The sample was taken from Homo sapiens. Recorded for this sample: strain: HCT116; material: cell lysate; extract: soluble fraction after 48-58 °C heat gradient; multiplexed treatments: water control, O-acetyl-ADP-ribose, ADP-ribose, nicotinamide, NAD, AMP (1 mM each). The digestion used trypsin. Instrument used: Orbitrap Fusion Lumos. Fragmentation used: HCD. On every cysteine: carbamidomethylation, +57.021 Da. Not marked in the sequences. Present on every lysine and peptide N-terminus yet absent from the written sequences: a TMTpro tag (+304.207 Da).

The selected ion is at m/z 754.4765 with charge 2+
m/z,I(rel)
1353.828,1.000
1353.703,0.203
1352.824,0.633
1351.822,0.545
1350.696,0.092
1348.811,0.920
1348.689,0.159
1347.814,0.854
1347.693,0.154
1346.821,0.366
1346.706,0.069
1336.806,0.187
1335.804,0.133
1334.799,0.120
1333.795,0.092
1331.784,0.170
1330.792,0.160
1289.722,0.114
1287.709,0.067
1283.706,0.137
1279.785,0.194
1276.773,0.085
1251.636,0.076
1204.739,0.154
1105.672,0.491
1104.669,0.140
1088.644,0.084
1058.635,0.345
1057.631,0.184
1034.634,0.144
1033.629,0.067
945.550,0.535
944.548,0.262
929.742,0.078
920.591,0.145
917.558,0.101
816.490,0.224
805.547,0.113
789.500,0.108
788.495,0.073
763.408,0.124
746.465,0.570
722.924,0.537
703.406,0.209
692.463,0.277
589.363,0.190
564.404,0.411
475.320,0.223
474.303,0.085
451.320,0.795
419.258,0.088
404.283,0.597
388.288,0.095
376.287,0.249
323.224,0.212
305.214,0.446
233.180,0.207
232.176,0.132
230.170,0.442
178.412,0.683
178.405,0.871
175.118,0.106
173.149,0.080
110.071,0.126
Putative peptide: VANNLQLK (near certain, 99%)
PTMs: only the fixed ones | Chemical formula: C55[13C]14H120N14[15N]4O18 | Calculated mass: 1506.9379 Da | Mass error: +0.4 ppm | Matched intensity: 25% | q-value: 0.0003 | From protein: BLOC-1-related complex subunit 6 (BORCS6, Q96GS4) | Cleavage: one end was not made by the enzyme
Peak annotations: intact tag (305.21), a(1) (376.29), b(1) (404.28), y(1) (451.32), b(2) (475.32), y(2) (564.40), b(3) (589.36), y(3) (692.46), b(4) (703.41), a(5) (788.50), y(4) (805.55), b(5) (816.49), b(6) (944.55), y(6) (1033.63), b(7) (1057.63), y(7) (1104.67)